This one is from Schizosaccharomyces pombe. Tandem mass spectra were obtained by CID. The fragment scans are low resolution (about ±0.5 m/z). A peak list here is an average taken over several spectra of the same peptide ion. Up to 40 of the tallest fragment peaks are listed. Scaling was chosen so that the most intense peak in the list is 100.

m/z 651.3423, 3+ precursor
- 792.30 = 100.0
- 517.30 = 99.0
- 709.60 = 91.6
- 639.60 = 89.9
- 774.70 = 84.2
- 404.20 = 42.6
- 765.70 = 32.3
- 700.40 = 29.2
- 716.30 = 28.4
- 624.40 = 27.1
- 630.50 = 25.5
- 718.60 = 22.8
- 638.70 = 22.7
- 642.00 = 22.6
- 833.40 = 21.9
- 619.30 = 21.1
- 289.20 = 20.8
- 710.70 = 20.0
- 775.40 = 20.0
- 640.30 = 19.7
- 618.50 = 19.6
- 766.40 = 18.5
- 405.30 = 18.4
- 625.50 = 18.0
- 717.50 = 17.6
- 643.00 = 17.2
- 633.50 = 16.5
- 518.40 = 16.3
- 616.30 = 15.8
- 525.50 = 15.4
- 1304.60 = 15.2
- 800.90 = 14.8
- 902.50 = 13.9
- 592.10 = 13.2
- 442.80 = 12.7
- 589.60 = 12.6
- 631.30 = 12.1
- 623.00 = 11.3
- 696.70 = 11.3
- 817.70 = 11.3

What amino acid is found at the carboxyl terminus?
The residue is arginine (R).

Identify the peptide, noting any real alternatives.
QYIPTISVFEGSLIDNR [99%]

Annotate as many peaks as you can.
289.20 is y2, 404.20 is y3, 442.80 is b8-H2O++, 517.30 is y4, 518.40 is y4 iso1, 525.50 is b9++, 618.50 is b11++, 619.30 is y11++, 630.50 is y5, 700.40 is y6-NH3, 709.60 is b13-H2O++, 718.60 is b13++, 765.70 is y14-H2O++ or b14-H2O++, 774.70 is y14++, 775.40 is b14++ or a7, 902.50 is b8

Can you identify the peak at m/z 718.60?
m/z 718.60 is labelled b13++, which refers to the first 13 residues (QYIPTISVFEGSL), charge 2+.

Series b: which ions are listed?
b8, b9, b11 and b13.

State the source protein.
O-glycoside alpha-1,2-mannosyltransferase omh1 (omh1, O60160), residues 29 to 45.

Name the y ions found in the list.
y2, y3, y4, y5, y11 and y14.